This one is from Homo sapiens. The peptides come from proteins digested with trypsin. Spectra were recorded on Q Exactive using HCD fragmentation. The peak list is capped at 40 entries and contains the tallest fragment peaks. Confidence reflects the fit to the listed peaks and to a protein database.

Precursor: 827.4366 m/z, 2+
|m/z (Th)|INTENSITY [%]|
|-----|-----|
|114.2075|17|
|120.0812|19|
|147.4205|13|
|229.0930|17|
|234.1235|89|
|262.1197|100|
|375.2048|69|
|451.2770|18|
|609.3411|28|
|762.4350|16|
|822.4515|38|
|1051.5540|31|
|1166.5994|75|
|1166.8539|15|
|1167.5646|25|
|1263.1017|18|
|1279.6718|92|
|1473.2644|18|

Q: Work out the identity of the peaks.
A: imm F 120.0812 | a(2) 234.1235 | b(2) 262.1197 | b(3) 375.2048 | y(4) 451.2770 | y(6) 609.3411 | y(8) 822.4515 | y(10) 1051.5540 | y(11) 1166.5994 | y(12) 1279.6718

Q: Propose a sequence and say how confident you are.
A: NFILDQTNVSAAAQR(+6) (almost certain, 99%)

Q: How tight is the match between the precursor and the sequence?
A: Theoretical m/z = 827.4362, thus error = +0.5 ppm.